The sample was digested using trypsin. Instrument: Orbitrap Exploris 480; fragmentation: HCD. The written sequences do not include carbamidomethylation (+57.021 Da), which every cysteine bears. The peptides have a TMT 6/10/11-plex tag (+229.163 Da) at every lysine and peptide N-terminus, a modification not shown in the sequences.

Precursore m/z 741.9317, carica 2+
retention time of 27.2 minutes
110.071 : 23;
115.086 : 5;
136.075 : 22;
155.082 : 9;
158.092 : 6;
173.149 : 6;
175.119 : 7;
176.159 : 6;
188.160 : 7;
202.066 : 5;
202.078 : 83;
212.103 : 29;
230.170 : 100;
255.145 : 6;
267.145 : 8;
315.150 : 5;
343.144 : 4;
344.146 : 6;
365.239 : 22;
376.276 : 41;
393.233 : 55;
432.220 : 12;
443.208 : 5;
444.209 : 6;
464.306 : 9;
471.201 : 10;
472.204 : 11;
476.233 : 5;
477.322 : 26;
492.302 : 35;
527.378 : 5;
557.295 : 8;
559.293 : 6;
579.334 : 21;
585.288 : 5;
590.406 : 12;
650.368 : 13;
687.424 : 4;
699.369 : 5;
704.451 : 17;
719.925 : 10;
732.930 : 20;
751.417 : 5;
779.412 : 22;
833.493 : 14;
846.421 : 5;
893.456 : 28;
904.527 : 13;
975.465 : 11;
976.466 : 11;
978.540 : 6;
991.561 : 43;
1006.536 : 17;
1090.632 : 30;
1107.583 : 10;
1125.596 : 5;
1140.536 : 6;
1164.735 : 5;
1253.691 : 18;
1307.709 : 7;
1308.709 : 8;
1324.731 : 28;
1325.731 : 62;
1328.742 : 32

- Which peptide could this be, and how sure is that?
  YVSAENLTK - near certain, 99%

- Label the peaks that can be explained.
  136.075: Imm-Y
230.170: whole tag
365.239: a1
376.276: y1
393.233: b1
464.306: a2
477.322: y2
492.302: b2
579.334: b3
590.406: y3
650.368: b4
687.424: y4-NH3
704.451: y4
732.930: p-H2O++
751.417: a5
779.412: b5
833.493: y5
893.456: b6
904.527: y6
978.540: a7
991.561: y7
1006.536: b7
1090.632: y8
1107.583: b8

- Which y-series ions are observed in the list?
  y1, y2, y3, y4, y5, y6, y7 and y8.

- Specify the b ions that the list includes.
  b1, b2, b3, b4, b5, b6, b7 and b8.

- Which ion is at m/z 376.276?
  Assignment for m/z 376.276: y1, i.e. the last residue (K), charge 1+.

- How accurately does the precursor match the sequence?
  The m/z should be 741.9320 in theory, so the error is -0.5 ppm.